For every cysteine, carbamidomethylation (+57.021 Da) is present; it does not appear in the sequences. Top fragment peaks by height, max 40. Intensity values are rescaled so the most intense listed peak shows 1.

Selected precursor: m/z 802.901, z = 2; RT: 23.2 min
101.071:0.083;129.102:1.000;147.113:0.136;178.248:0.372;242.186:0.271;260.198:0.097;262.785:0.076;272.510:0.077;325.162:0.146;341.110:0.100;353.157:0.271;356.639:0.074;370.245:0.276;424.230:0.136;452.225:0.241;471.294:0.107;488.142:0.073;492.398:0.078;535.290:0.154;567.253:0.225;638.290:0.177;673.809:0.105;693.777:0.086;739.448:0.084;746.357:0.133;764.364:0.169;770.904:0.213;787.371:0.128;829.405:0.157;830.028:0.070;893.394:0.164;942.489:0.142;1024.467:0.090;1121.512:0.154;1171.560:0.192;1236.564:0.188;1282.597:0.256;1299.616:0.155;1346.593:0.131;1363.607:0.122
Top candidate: LKQNDLENDM(ox)QLK (confidence 0.99)
Neutral mass: 1603.787 Da
Residues the ladder does not order: D5-L6, N8-D9, M10-Q11
Ion assignments: 147.113 is y1, 260.198 is y2, 535.290 is y4, 764.364 is y6, 893.394 is y7, 1121.512 is y9, 1363.607 is y11, 746.357 is y12^2+, 242.186 is b2, 370.245 is b3, 129.102 is y1-H2O, 471.294 is y4-CH4SO, 829.405 is y7-CH4SO, 942.489 is y8-CH4SO, 1171.560 is y10-CH4SO, 1299.616 is y11-CH4SO, 1346.593 is y11-NH3, 770.904 is prec-CH4SO^2+, 101.071 is immonium Q

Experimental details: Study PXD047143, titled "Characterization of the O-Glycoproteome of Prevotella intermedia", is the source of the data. Derived from Prevotella intermedia ATCC 25611 = DSM 20706. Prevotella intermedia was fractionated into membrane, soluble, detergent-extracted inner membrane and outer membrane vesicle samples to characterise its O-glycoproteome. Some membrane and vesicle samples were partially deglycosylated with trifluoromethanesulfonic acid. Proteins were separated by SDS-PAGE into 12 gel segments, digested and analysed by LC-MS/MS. The sample: strain: ATCC 25611. Enzyme used for proteolysis: trypsin. Instrument for these spectra: Orbitrap Fusion Lumos.